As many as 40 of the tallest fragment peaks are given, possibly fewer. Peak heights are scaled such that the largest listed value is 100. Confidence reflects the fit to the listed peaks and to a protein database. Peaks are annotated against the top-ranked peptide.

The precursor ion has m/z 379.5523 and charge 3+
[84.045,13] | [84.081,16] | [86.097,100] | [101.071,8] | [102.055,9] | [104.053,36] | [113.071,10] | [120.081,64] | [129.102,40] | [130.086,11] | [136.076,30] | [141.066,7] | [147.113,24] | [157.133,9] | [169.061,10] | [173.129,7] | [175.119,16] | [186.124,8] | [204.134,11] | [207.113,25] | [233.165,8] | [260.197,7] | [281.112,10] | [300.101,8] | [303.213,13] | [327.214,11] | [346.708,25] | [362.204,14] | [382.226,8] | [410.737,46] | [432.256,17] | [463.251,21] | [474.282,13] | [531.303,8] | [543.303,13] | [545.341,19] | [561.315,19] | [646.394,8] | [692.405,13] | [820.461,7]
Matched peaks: 86.097 immonium L/I, 120.081 immonium F, 129.102 y1-H2O, 147.113 y1, 463.251 y5, 561.315 b5, 84.081 immonium K-NH3, 362.204 y4, 543.303 b5-H2O, 474.282 b4, 327.214 b3, 204.134 y2, 130.086 y1-NH3, 186.124 y2-H2O
Interpretation: RLGFSLTGTGK
Assignment confidence: 99%
Modified residues: none | Calculated monoisotopic mass: 1135.6350 Da | Precursor error: +0.1 ppm | Matched intensity: 49% | Cleavages seen: 7 of 10 | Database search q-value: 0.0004 | Precursor neutral mass: 1135.635 Da

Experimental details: The protease here was trypsin.